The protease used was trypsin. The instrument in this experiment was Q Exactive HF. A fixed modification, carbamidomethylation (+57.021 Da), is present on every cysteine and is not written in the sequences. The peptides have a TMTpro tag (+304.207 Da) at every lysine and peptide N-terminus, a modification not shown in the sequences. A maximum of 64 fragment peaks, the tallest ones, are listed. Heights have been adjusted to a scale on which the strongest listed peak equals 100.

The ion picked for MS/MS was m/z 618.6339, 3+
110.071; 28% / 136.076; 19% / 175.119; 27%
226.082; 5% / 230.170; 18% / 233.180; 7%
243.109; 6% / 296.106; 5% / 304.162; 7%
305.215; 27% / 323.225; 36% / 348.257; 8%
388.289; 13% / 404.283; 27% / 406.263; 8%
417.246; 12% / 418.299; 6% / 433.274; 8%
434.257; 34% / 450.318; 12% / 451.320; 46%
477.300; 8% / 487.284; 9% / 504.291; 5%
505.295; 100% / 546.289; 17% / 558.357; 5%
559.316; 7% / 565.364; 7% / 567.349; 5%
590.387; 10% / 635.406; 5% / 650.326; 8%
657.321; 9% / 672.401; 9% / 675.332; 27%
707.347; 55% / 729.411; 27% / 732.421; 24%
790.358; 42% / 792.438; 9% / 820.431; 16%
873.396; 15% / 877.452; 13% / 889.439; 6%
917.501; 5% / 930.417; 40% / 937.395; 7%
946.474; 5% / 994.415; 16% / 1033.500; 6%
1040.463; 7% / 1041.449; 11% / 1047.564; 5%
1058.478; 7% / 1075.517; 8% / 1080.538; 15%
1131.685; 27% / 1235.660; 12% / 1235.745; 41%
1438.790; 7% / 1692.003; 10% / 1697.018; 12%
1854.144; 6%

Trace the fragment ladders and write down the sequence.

Precursor (3+) at m/z 618.6339: neutral mass 1852.880 Da.

The y series is read from the C-terminus and starts from water plus a proton (19.018):
y1 175.119: +156.101 = R
y2 304.162: +129.043 = E
y3 417.246: +113.084 = L/I
y4 546.289: +129.043 = E
y5 675.332: +129.043 = E
y6 790.358: +115.026 = D
y7 937.395: +147.037 = M(+15.99)
y8 994.415: +57.020 = G
The gap from the last y ion to the whole peptide (MH+) is 859.47, which corresponds to a gap that this step does not resolve

b ions, from the N-terminus, starting at a proton (1.007):
b1 434.257: +433.250 = E with the terminal +304.21
b2 505.295: +71.038 = A
b4 732.421: +227.126 = a gap that could be A + R, or L/I + N, or Q + V
b6 917.501: +185.080 = a gap that could be A + N, or G + Q

The complement of y 994.415 lies 128.06 from b 732.421: Q

What the steps support is EA<gap 227.126>QGM(+15.99)DEELER; they leave the rest open. Mass does not tell L from I, so L stands for either.

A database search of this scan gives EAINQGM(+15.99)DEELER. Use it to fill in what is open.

227.126: IN, 227.127 by calculation
Calculated mass 1852.880 Da; observed 1852.880 Da.

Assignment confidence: 99%
Peak assignments: y1 at 175.119 | y2 at 304.162 | cleaved tag at 305.215 | a1 at 406.263 | y3 at 417.246 | b1 at 434.257 | a2 at 477.300 | b2-H2O at 487.284 | b2 at 505.295 | y4 at 546.289 | a3 at 590.387 | y5-H2O at 657.321 | y5 at 675.332 | b4 at 732.421 | y6 at 790.358 | y7-CH4SO at 873.396 | b6 at 917.501 | y8-CH4SO at 930.417 | y7 at 937.395 | y8 at 994.415 | y9-CH4SO at 1058.478
Looks chimeric with: QCGGLGSCYDK (3+), giving y1 at 451.320 | b3 at 650.326 | b4 at 707.347 | y3 at 729.411 | b5 at 820.431 | b6 at 877.452 | y4 at 889.439 | y6 at 1033.500